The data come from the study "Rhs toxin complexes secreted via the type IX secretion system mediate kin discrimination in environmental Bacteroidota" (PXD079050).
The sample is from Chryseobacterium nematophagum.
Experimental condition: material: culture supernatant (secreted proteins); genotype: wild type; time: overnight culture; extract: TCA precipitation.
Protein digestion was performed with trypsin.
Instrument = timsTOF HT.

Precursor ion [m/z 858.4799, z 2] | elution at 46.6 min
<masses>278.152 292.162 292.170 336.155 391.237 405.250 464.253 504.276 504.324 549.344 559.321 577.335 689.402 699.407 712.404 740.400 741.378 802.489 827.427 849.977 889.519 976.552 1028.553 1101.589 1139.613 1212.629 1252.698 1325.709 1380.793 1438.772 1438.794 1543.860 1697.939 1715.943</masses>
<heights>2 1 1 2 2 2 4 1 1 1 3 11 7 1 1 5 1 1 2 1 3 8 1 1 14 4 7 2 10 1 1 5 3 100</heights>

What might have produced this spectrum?
TAYKIYSSIGQLIMK
How sure: 0.99

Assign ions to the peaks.
y2: 278.152
b3: 336.155
y3: 391.237
int. YKI: 405.250
b4: 464.253
y4: 504.324
a5: 549.344
b5-H2O: 559.321
b5: 577.335
y6: 689.402
a6: 712.404
b6: 740.400
y7: 802.489
b7: 827.427
y8: 889.519
y9: 976.552
y10: 1139.613
b11: 1212.629
y11: 1252.698
b12: 1325.709
y12: 1380.793
b13: 1438.794
y13: 1543.860
precursor: 1715.943

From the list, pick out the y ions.
y2, y3, y4, y6, y7, y8, y9, y10, y11, y12 and y13.

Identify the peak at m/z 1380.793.
At m/z 1380.793: y12, corresponding to the last 12 residues (KIYSSIGQLIMK), charge 1+.

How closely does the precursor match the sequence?
The m/z calculates to 858.4737, so the error is +7.3 ppm.